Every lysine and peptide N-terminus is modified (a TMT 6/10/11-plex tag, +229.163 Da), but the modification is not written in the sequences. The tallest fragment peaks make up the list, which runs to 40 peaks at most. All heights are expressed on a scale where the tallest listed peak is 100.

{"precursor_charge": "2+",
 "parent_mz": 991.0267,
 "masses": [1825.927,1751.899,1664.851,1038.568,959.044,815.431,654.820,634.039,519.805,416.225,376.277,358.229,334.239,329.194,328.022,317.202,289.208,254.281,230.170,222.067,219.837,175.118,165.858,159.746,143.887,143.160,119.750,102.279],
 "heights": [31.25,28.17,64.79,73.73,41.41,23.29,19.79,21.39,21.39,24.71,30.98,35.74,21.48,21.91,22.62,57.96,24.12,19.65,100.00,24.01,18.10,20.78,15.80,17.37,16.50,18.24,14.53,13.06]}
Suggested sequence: SPSWQQPNQAVLSPGR (confidence 0.90)
Modifications: only the fixed ones | Chemical formula: C84[13C]4H138N25[15N]O26 | Intensity explained: 49% | Bonds covered: 6 of 15 | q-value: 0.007 | Protein's organism: Canis lupus | Residues the ladder does not order: P2-Q5, P7-L12, P14-G15
Fragment matches: 175.118: y1, 230.170: whole tag, 289.208: a1, 317.202: b1, 329.194: y3, 416.225: y4, 815.431: b5, 1038.568: y10, 1664.851: y15

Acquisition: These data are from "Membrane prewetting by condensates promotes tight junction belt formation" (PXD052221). The sample was taken from Canis lupus familiaris. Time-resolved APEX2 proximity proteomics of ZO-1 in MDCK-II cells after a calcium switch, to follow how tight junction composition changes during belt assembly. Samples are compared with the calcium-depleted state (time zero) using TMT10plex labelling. APEX2 biotin-phenol labelling, SP3 digestion with trypsin, TMT10plex labelling, high-pH fractionation into 6 fractions, nanoLC on Orbitrap Fusion Lumos, data-dependent acquisition. Sample conditions: strain: MDCK-II. Protein digestion was performed with trypsin. Mass spectrometer used: Orbitrap Fusion Lumos.